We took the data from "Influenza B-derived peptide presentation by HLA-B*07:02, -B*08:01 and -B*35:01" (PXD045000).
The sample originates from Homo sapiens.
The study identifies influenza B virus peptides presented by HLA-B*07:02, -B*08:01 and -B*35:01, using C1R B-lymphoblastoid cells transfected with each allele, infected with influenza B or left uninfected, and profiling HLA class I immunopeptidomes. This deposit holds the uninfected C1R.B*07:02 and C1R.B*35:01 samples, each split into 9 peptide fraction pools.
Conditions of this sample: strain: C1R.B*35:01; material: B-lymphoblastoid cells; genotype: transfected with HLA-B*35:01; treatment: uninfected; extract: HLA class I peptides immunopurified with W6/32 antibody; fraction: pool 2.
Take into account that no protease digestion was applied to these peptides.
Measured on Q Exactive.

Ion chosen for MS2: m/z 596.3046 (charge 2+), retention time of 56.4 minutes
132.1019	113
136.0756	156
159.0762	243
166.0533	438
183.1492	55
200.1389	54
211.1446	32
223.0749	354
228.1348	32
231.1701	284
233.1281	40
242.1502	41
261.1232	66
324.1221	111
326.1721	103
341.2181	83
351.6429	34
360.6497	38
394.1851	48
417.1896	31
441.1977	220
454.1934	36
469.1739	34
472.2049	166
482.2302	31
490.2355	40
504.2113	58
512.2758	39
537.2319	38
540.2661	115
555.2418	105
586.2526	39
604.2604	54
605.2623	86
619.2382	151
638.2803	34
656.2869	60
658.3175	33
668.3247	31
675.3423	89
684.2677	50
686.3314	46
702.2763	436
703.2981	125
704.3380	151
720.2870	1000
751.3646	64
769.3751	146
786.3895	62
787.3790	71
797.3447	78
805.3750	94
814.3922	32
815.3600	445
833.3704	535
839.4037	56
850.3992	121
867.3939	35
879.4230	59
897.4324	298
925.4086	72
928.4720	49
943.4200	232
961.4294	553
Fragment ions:
ion	m/z
y1	132.10
internal GT	159.08
internal QV-CO	200.14
internal QV	228.13
y2	231.17
internal IQ	242.15
y3-H2O	341.22
internal PGTTD	472.20
b5	504.21
b6-CH4SO	555.24
b6	619.24
b7-CH4SO	656.29
b7-H2O	702.28
b7	720.29
b8-CH4SO	769.38
a8	805.38
b8-H2O	815.36
b8	833.37
b9-CH4SO	897.43
b9-H2O	943.42
b9	961.43
First choice: M[Oxidation]PGTTDTIQVL 99%
Elemental formula: C50H86N12O19S
Monoisotopic mass: 1190.5853 Da
Bonds covered: 6 of 10
Observed mass: 1190.595 Da